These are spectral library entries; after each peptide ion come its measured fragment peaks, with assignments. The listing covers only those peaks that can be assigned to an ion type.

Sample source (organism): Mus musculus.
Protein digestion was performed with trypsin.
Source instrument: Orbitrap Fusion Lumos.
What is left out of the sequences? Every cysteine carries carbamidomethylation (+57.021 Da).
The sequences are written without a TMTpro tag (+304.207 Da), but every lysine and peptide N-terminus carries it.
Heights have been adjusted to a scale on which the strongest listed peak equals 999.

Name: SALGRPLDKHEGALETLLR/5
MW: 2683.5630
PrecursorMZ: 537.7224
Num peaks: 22
102.055 161 E immonium
110.072 981 H immonium
175.120 353 y(1)+
215.140 81 internal TL
271.179 114 y(2)-NH3+
288.203 125 y(2)+
305.216 183 cleaved tag
395.251 112 b(5)++
401.289 137 y(3)+
463.286 142 b(2)+
502.337 460 y(4)+
516.326 999 b(9)+++
557.833 863 b(8)++
562.013 313 b(10)+++
613.369 104 y(5)-H2O+
624.035 93 b(12)+++
631.380 516 y(5)+
647.715 107 b(13)+++
744.466 240 y(6)+
815.503 99 y(7)+
872.523 372 y(8)+
1001.564 140 y(9)+
Estimated probability: 0.99

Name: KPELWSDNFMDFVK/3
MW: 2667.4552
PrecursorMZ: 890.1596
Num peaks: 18
120.081 286 F immonium
159.093 133 W immonium
227.104 123 internal PE
305.216 505 cleaved tag
340.187 98 internal PEL
369.264 227 b(1)++
451.322 999 y(1)+
482.313 328 b(3)++
538.856 252 b(4)++
550.391 390 y(2)+
631.894 121 b(5)++
709.520 136 a(1)+
732.922 308 b(7)++
737.517 573 b(1)+
789.947 260 b(8)++
812.494 315 y(4)+
863.482 123 b(9)++
943.528 272 y(5)+
Estimated probability: 0.99

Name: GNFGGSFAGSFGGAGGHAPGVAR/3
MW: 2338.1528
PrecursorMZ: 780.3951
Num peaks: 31
110.072 174 H immonium
120.081 999 F immonium
175.120 107 y(1)+
246.157 39 y(2)+
252.111 42 internal GGH
476.281 193 b(2)+
482.276 65 y(5)-NH3+
499.301 406 y(5)+
503.765 41 y(12)++
570.339 186 y(6)+
595.356 46 a(3)+
623.351 127 b(3)+
680.372 105 b(4)+
707.399 62 y(7)+
737.393 186 b(5)+
764.423 62 y(8)+
796.432 94 a(6)+
806.415 285 b(6)-H2O+
821.441 155 y(9)+
824.426 408 b(6)+
892.479 57 y(10)+
943.497 55 a(7)+
949.499 105 y(11)+
971.493 87 b(7)+
1006.521 293 y(12)+
1042.527 57 b(8)+
1153.587 93 y(13)+
1168.573 42 b(10)-H2O+
1240.626 51 y(14)+
1297.649 108 y(15)+
1368.694 49 y(16)+
Estimated probability: 0.99

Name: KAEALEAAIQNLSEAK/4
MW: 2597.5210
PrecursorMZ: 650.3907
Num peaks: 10
102.056 200 E immonium
305.217 124 cleaved tag
451.320 295 y(1)+
504.823 143 b(4)++
522.359 266 y(2)+
561.362 195 b(5)++
625.888 428 b(6)++
661.398 570 b(7)++
696.923 999 b(8)++
738.430 178 y(4)+
Estimated probability: 0.99

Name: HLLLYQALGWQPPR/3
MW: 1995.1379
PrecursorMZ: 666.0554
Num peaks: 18
110.072 999 H immonium
136.076 832 Y immonium
159.093 281 W immonium
175.120 145 y(1)+
278.185 652 b(2)++
305.216 265 cleaved tag
334.728 423 b(3)++
352.201 386 y(3)-NH3+
369.229 322 y(3)+
391.267 227 b(4)++
442.275 957 b(1)+
497.289 179 y(4)+
555.362 478 b(2)+
668.447 390 b(3)+
740.388 446 y(6)+
781.529 210 b(4)+
853.483 357 y(7)+
924.513 228 y(8)+
Estimated probability: 0.99